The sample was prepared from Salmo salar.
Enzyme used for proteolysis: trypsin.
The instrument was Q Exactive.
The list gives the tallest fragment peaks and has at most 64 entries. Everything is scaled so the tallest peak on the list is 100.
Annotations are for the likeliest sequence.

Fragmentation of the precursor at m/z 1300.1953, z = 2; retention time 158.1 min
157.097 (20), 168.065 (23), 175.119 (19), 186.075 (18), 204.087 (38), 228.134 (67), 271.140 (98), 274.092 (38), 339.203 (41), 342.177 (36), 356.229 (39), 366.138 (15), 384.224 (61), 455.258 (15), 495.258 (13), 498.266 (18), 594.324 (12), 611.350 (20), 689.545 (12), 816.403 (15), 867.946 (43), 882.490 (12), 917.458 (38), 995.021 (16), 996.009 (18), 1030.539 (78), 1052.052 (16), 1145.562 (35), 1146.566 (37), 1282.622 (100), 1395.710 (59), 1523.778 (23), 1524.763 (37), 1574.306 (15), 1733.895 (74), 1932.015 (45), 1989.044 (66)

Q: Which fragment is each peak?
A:
ion	m/z
y1	175.119
y6	816.403
y7	917.458
y8	1030.539
y9	1145.562
y10	1282.622
y11	1395.710
y12	1523.778
y14	1733.895
y16	1932.015
y17	1989.044
y17²⁺	995.021
b1	157.097
b2	271.140
b3	384.224
b4	498.266
b5	611.350
b5-NH3	594.324
a3	356.229
internal NL	228.134
internal PIQ	339.203
internal NLN	342.177
internal NLNL	455.258
y9 isotope	1146.566

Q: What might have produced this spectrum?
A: [Carbamyl]-INLNLGPTPIQIHDLTYMFLSR - 0.85